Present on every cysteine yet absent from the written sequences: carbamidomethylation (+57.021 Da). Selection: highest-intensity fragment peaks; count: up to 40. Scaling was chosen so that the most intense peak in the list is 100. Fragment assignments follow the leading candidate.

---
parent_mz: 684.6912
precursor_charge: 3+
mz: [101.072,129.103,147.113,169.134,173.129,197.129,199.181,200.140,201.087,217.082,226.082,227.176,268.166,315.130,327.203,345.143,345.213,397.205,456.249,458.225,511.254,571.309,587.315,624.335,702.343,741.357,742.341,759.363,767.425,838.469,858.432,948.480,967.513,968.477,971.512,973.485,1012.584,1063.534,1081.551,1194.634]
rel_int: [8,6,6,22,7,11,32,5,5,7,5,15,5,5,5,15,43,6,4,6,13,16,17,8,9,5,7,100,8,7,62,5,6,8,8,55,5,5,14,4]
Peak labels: 147.11 [y1 +K]; 345.21 [y3 +PT]; 587.32 [y5 +NQ]; 702.34 [y6 +D]; 759.36 [y7 +G]; 858.43 [y8 +V]; 971.51 [y9 +L]; 227.18 [b2 +LI]; 571.31 [b5 +SEQ]; 767.43 [b7 +PV]; 838.47 [b8 +A]; 967.51 [b9 +Q[Deamidated]]; 1081.55 [b10 +N]; 1194.63 [b11 +L]; 129.10 [y1-H2O]; 327.20 [y3-H2O]; 456.25 [y4-NH3]; 741.36 [y7-H2O]; 742.34 [y7-NH3]; 1063.53 [b10-H2O]; 199.18 [a2]; 169.13 [internal-PV-CO]; 197.13 [internal-PV]; 201.09 [internal-AQ[Deamidated]]; 217.08 [internal-SE]; 268.17 [internal-PVA]; 315.13 [internal-AQ[Deamidated]N]; 345.14 [internal-SEQ]; 397.21 [internal-PVAQ[Deamidated]]; 458.23 [internal-ISEQ]; 511.25 [internal-PVAQ[Deamidated]N]; 624.34 [internal-PVAQ[Deamidated]NL]; 101.07 [imm Q]
First choice: LISEQPVAQ[Deamidated]NLVGDNQPTK [70%]; alternatively LISEQPVAQN[Deamidated]LVGDNQPTK [30%]
Taxon: Trypanosoma brucei

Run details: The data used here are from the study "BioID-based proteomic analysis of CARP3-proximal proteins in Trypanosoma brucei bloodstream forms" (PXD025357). Sampled organism(s): Trypanosoma brucei. Recorded for this sample: material: cells; time: bloodstream form. Peptides were produced with trypsin as the protease. The spectra were recorded on Q Exactive. The peak lists were processed by MaxQuant, which moves fragments of known charge to their 1+ m/z.